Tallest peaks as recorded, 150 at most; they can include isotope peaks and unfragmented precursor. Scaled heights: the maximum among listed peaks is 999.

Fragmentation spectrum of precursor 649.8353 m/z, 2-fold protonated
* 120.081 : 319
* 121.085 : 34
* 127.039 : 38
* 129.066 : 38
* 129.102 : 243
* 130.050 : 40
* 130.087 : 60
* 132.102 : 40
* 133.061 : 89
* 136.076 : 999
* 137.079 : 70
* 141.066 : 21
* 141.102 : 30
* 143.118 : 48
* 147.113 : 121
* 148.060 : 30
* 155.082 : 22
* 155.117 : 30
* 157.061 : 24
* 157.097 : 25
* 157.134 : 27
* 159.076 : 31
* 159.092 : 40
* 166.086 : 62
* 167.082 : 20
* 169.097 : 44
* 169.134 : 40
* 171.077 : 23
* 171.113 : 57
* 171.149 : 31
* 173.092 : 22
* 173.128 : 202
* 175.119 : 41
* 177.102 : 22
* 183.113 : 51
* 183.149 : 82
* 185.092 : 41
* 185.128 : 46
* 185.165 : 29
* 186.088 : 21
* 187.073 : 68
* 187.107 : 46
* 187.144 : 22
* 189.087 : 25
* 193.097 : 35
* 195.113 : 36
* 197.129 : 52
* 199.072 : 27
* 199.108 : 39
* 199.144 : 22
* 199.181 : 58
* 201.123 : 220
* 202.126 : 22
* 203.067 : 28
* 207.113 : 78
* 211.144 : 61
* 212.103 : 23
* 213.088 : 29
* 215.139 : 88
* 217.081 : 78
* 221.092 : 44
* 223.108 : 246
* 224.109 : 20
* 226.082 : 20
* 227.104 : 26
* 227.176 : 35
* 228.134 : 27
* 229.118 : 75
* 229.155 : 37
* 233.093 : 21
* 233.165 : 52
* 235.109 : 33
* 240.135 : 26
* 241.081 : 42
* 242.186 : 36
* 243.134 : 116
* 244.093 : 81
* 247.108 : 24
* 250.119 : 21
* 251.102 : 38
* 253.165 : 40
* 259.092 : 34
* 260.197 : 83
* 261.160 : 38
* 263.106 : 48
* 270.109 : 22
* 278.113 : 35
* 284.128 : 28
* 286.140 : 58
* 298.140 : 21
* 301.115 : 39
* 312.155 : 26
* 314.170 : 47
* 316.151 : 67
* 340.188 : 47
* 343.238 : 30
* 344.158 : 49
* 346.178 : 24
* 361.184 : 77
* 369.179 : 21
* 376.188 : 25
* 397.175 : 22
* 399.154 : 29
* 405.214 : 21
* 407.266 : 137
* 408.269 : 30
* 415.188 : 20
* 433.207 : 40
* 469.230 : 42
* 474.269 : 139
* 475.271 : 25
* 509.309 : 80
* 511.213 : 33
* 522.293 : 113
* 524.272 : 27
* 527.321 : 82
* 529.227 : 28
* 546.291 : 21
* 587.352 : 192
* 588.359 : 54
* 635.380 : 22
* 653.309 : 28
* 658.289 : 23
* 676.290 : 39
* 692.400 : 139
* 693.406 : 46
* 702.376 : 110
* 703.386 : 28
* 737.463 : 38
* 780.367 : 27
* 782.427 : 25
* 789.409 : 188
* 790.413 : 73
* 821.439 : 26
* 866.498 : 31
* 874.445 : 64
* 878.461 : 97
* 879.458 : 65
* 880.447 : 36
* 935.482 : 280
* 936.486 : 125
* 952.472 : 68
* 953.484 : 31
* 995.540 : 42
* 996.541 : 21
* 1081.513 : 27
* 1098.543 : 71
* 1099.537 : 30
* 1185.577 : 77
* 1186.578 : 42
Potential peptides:
* ISYGGEGLDFLK (99%)
Error: +0.5 ppm; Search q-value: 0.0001; Neutral mass: 1297.656 Da; Residues the ladder does not order: none
Peak annotations:
  147.11 y1
  260.20 y2
  407.27 y3
  522.29 y4
  635.38 y5
  692.40 y6
  821.44 y7
  878.46 y8
  935.48 y9
  1098.54 y10
  1185.58 y11
  201.12 b2
  129.10 y1-H2O
  130.09 y1-NH3
  242.19 y2-H2O
  1081.51 y10-NH3
  183.11 b2-H2O
  346.18 b3-H2O
  173.13 a2
  226.08 internal GGE-H2O
  244.09 internal GGE
  278.11 internal YGG
  286.14 internal GLD
  301.12 internal GGEG
  376.19 internal LDF
  433.21 internal GLDF
  120.08 F immonium
  136.08 Y immonium
  121.09 F immonium isotope
  137.08 Y immonium isotope
  202.13 b2 isotope
  408.27 y3 isotope
  693.41 y6 isotope
  879.46 y8 isotope
  936.49 y9 isotope
  1099.54 y10 isotope
  1186.58 y11 isotope

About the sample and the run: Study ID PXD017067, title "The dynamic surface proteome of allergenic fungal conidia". Conditions of this sample: organism: Alternaria alternata; material: resting conidia. The digest was prepared with trypsin. MS used: Q Exactive.